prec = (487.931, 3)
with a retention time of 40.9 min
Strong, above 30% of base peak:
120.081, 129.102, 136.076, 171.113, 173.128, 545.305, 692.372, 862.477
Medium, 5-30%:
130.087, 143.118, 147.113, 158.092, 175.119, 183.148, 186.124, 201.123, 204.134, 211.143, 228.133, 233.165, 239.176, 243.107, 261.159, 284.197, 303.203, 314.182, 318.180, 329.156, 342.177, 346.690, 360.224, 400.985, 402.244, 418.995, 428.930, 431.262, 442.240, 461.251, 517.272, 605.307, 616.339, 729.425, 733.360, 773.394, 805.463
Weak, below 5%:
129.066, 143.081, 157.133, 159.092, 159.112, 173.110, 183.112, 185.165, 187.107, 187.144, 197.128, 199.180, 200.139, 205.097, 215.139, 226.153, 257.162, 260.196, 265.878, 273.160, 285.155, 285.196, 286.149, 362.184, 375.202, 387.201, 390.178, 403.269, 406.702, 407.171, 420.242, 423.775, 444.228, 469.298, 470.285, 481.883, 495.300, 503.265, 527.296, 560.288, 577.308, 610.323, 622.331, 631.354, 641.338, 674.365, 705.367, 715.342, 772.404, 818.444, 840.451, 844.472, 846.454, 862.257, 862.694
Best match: RGDLYQLVDVQR
P(correct): 0.99
Modified residues: none; Backbone bonds with an ion: 8 of 11; Order not shown by the fragments: R1-D3, V10-Q11
Marked peaks:
ion	m/z
imm Y	136.076
y1-NH3	158.092
y1	175.119
y2-NH3	286.149
b3	329.156
y3	402.244
y7-H2O++	420.242
b4	442.240
y4	517.272
a5	577.308
b5	605.307
y5	616.339
a6	705.367
y6	729.425
b6	733.360
y7-NH3	840.451

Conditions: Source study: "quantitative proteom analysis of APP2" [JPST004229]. The sample derives from Arabidopsis thaliana. Peptides were produced with trypsin as the protease. Data were collected with HCD fragmentation on Orbitrap Exploris 480.